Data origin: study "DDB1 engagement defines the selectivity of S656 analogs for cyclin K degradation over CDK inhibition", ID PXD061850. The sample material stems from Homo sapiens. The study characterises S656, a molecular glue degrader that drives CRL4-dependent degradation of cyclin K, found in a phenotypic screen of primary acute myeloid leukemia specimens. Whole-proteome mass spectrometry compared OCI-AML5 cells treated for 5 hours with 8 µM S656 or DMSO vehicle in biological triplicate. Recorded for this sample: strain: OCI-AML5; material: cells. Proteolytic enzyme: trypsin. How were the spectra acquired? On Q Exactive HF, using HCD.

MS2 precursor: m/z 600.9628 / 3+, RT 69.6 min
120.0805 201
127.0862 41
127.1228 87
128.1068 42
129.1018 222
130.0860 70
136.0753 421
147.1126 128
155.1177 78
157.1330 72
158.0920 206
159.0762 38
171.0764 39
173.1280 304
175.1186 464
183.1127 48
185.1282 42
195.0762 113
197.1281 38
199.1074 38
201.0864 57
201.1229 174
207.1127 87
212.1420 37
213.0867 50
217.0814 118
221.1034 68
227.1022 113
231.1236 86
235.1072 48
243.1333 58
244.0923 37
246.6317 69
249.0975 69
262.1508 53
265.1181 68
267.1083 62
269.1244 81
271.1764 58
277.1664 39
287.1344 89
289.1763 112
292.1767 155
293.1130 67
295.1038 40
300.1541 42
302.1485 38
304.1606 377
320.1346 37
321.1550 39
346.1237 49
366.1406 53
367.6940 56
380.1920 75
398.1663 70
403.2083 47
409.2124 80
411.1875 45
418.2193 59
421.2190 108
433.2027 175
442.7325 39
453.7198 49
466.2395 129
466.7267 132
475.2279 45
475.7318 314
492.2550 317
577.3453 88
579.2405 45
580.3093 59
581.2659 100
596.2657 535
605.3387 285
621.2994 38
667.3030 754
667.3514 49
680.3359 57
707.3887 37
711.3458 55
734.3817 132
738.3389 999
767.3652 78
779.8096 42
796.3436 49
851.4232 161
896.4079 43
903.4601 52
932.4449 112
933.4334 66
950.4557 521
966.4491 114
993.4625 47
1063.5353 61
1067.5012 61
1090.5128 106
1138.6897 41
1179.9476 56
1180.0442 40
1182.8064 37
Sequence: [+26.0157]-KHEAIETDIAAYEER [fairly high, 90%]
Mods: an acetaldehyde adduct on the N-terminus
Calculated mass: 1799.8690 Da
Precursor mass error: -1.3 ppm
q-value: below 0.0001
Protein match: Spectrin beta chain, non-erythrocytic 1 (SPTBN1, Q01082)
Precursor neutral mass: 1799.867 Da
Residues whose order the peaks leave open: none
What each peak is:
  175.1186 y1
  304.1606 y2
  433.2027 y3
  596.2657 y4
  667.3030 y5
  738.3389 y6
  851.4232 y7
  966.4491 y8
  1067.5012 y9
  155.1177 b1
  292.1767 b2
  421.2190 b3
  492.2550 b4
  246.6317 b4++
  605.3387 b5
  734.3817 b6
  367.6940 b6++
  418.2193 b7++
  950.4557 b8
  475.7318 b8++
  1063.5353 b9
  158.0920 y1-NH3
  287.1344 y2-NH3
  579.2405 y4-NH3
  403.2083 b3-H2O
  475.2279 b4-NH3
  409.2124 b7-H2O++
  932.4449 b8-H2O
  933.4334 b8-NH3
  466.7267 b8-H2O++
  127.1228 a1
  577.3453 a5
  157.1330 internal-AI-CO
  185.1282 internal-AI
  201.0864 internal-EA
  207.1127 internal-AY-CO
  217.0814 internal-TD
  235.1072 internal-AY
  243.1333 internal-IE
  249.0975 internal-HE-H2O
  265.1181 internal-YE-CO
  267.1083 internal-HE
  293.1130 internal-YE
  300.1541 internal-DIA
  346.1237 internal-ETD
  136.0753 imm. Y